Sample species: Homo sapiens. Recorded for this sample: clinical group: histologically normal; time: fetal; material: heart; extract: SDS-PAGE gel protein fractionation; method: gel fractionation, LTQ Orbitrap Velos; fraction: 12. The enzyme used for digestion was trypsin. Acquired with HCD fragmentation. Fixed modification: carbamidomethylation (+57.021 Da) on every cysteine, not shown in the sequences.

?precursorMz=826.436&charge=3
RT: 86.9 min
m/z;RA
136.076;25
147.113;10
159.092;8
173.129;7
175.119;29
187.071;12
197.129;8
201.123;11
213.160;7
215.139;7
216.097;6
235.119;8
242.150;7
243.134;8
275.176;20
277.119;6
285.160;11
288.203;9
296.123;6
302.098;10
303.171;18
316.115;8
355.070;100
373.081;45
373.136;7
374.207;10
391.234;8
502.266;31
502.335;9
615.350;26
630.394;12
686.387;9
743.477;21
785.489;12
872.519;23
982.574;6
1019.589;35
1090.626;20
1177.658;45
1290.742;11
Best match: (ac)-LFAQLAGEDAEISAFELQTILR 99%
Modifications: acetylation on the N-terminus
Elemental formula: C112H177N27O36
Explained intensity: 64%
Protein match: Calpain-2 catalytic subunit (CAPN2, P17655)
Protein's organism: Homo sapiens
Residues whose order the peaks leave open: L1-F2, G7-E11, T19-I20
Matched peaks: 175.119 [y1 +R]; 288.203 [y2 +L]; 502.335 [y4 +TI]; 630.394 [y5 +Q]; 743.477 [y6 +L]; 872.519 [y7 +E]; 1019.589 [y8 +F]; 1090.626 [y9 +A]; 1177.658 [y10 +S]; 1290.742 [y11 +I]; 303.171 [b2 +(ac)-LF]; 374.207 [b3 +A]; 502.266 [b4 +Q]; 615.350 [b5 +L]; 686.387 [b6 +A]; 285.160 [b2-H2O]; 275.176 [a2]; 173.129 [int IS-CO]; 187.071 [int GE]; 197.129 [int TI-H2O]; 201.123 [int IS]; 215.139 [int TI]; 242.150 [int QL]; 243.134 [int EI]; 277.119 [int FE]; 302.098 [int GED]; 316.115 [int EDA]; 373.136 [int AGED]